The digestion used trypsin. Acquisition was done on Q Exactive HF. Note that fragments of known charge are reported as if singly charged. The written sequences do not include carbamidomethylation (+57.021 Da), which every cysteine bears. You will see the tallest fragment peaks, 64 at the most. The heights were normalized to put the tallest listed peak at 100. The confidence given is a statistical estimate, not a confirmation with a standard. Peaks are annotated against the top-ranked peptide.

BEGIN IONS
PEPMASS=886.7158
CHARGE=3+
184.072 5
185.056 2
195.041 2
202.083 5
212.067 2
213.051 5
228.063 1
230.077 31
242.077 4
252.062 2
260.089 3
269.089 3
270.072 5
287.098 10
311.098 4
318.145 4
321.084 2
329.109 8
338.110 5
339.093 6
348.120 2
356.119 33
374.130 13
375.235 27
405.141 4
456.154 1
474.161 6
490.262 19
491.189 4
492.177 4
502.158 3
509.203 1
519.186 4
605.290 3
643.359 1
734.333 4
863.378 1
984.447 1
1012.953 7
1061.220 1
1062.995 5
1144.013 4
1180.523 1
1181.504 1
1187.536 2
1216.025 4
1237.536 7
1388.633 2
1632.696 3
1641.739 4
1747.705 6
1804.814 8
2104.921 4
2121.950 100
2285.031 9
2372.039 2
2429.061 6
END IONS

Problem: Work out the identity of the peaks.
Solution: 375.235 [y3]; 490.262 [y4]; 605.290 [y5]; 734.333 [y6]; 863.378 [y7]; 1180.523 [y10]; 1237.536 [y11]; 1641.739 [y14]; 1804.814 [y15]; 984.447 [y16++]; 1012.953 [y17++]; 2121.950 [y18]; 2285.031 [y19]; 2372.039 [y20]; 2429.061 [y21]; 230.077 [b2]; 287.098 [b3]; 374.130 [b4]; 1632.696 [b15]; 2104.921 [y18-NH3]; 212.067 [b2-H2O]; 213.051 [b2-NH3]; 269.089 [b3-H2O]; 270.072 [b3-NH3]; 356.119 [b4-H2O]; 519.186 [b5-H2O]; 202.083 [a2]; 242.077 [int DGS-H2O]; 260.089 [int DGS]; 318.145 [int YPG]

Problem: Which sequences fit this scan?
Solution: NDGSYPGYYTFRGPGYEEDDSIR, 99%

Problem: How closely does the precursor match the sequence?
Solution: The calculated m/z equals 886.7175; accordingly, the error equals -1.9 ppm.

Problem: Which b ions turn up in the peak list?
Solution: b2, b3, b4 and b15.